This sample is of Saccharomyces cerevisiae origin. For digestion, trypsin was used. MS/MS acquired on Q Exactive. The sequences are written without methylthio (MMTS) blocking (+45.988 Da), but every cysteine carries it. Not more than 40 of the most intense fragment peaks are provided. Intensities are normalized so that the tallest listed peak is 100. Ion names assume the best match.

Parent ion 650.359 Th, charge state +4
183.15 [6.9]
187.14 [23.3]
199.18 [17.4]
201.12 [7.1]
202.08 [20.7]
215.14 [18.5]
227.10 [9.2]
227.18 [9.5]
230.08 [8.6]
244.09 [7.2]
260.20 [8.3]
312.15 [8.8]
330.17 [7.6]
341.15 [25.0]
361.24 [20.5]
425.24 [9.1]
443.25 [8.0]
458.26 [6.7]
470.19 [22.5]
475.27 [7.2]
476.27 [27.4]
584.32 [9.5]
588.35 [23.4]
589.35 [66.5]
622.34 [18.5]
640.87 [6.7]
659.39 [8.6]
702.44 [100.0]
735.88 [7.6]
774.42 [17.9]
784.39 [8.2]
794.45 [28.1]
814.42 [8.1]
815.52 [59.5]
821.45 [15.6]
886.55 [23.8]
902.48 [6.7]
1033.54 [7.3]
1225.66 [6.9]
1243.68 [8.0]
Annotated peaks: 260.20: y2 +LK, 361.24: y3 +T, 476.27: y4 +D, 589.35: y5 +L, 702.44: y6 +L, 815.52: y7 +I, 886.55: y8 +A, 475.27: b4, 588.35: b5 +L, 659.39: b6 +A, 774.42: b7 +D, 902.48: b8 +Q, 1243.68: b11 +NKV, 622.34: b11 2+, 458.26: y4-H2O, 1225.66: b11-H2O, 187.14: internal-TL-CO, 199.18: internal-IL-CO, 215.14: internal-TL, 227.10: internal-PE, 227.18: internal-IL, 244.09: internal-DQ, 312.15: internal-LDT-H2O, 330.17: internal-LDT, 341.15: internal-PEN, 443.25: internal-LLDT, 470.19: internal-PENE
Peptide call: KQAFLADQNKVPENEAILLDTLK
Certainty: 99%
Other contenders: none found
Mods: none
Formula: C116H192N30O37
Calculated mass: 2597.4065 Da
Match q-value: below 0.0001
Taxon: Saccharomyces cerevisiae
Residues the ladder does not order: K1-F4, N9-V11, P12-E15, L22-K23